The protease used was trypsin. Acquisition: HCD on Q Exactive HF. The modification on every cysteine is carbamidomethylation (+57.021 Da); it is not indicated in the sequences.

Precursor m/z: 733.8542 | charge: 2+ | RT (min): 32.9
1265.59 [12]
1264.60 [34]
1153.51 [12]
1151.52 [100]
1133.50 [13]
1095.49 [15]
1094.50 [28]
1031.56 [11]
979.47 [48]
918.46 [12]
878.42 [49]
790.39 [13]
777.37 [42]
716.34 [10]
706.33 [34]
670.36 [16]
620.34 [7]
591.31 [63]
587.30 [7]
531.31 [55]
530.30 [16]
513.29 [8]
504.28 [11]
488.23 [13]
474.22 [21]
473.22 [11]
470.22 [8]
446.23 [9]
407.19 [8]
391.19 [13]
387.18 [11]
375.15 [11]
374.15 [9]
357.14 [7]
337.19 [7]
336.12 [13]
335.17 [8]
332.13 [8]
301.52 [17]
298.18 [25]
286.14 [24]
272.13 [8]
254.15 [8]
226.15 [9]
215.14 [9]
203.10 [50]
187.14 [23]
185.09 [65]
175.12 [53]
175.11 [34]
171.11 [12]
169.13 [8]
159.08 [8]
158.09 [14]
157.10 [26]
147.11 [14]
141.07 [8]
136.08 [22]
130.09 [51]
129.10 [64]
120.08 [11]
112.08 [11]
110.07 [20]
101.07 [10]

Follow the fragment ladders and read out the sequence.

The precursor's neutral mass is 1465.694 Da, given m/z 733.8542 and charge 2+.

Start at 19.018 (water plus a proton) and follow the y series from the C-terminus:
y1 175.12: +156.10 = R
y3 391.19: +216.07 = a gap that could be D + T, or E + S
y4 504.28: +113.09 = L/I
y5 591.31: +87.03 = S
y6 706.33: +115.02 = D
y7 777.37: +71.04 = A
y8 878.42: +101.05 = T
y9 979.47: +101.05 = T
y10 1094.50: +115.03 = D
y11 1151.52: +57.02 = G
y12 1264.60: +113.08 = L/I
From the final y ion to the full peptide (MH+): 202.10 = a gap consistent with T + T

For the b series, read from the N-terminus and start from a proton (1.007):
b2 203.10: +202.09 = a gap that could be A + M, or T + T
b? 488.23: +285.13 = a gap that could be E + R, or V + W

Together the steps give [202.09]LGDTTADSL[216.07]R, with each open stretch written as its mass. L is written for L/I.

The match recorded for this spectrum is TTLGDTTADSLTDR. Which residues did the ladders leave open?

Gap 202.09 -> TT (202.095)
Gap 216.07 -> TD (216.075)
The whole peptide comes to 1465.690 Da, against 1465.694 measured.

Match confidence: high, 99%
Interpreted peaks: 1151.52 is y11 | 185.09 is b2-H2O | 591.31 is y5 | 175.12 is y1 | 203.10 is b2 | 878.42 is y8 | 979.47 is y9 | 777.37 is y7 | 175.11 is a2 | 1264.60 is y12 | 706.33 is y6 | 1094.50 is y10 | 298.18 is b3-H2O | 286.14 is LGD internal | 187.14 is TL-CO internal | 158.09 is y1-NH3 | 391.19 is y3 | 1133.50 is y11-H2O | 488.23 is b5 | 171.11 is LG internal | 387.18 is TLGD internal | 504.28 is y4 | 375.15 is GDTT internal | 215.14 is TL internal | 470.22 is b5-H2O